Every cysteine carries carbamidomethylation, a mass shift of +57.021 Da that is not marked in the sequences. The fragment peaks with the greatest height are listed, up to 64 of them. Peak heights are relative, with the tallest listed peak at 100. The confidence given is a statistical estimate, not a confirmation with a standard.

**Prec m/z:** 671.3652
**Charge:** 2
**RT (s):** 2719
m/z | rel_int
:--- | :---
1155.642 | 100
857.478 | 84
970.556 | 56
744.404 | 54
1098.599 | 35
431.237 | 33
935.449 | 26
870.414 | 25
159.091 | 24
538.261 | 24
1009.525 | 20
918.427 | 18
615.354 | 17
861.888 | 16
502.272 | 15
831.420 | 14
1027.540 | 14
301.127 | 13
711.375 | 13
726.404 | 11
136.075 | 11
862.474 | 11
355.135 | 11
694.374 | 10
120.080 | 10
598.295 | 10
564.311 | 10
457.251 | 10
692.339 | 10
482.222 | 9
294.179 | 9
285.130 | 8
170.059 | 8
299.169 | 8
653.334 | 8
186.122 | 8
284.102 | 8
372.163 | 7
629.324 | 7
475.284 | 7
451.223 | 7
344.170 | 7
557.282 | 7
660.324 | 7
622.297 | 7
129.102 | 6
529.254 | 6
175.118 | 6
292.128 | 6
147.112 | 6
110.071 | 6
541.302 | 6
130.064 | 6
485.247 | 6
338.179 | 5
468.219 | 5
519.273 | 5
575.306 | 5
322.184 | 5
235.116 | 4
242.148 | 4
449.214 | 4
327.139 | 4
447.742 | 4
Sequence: WGGALLELAHFK (0.99)
Chemical formula: C65H96N16O15 | Precursor mass error: -6.2 ppm | Matched intensity: 54% | Bonds covered: 10 of 11 | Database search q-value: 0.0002 | Protein: Mitochondrial import receptor subunit TOM20 (PPAR00522_LOCUS22464, A0A7S0VMK6) | Location: 36-47 | Residues the ladder does not order: none
Interpreted peaks: y1 at 147.11 | y2 at 294.18 | y3 at 431.24 | y4 at 502.27 | y5 at 615.35 | y6 at 744.40 | y7 at 857.48 | y8 at 970.56 | y11 at 1155.64 | b3 at 301.13 | b4 at 372.16 | b5 at 485.25 | y1-H2O at 129.10 | y10-NH3++ at 541.30 | a4 at 344.17 | a5 at 457.25 | GAL internal at 242.15 | HF internal at 285.13 | GGAL internal at 299.17 | LAH internal at 322.18 | ELAH internal at 451.22 | imm(H) at 110.07 | imm(F) at 120.08 | imm(W) at 159.09

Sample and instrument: The sample derives from Polytomella sp. SAG 198.80. Sample conditions: strain: SAG 198.80; material: cells; medium: HAP medium with acetate (1 gC/L); time: exponential growth phase. Digestion was done with trypsin. Acquired on Q Exactive HF.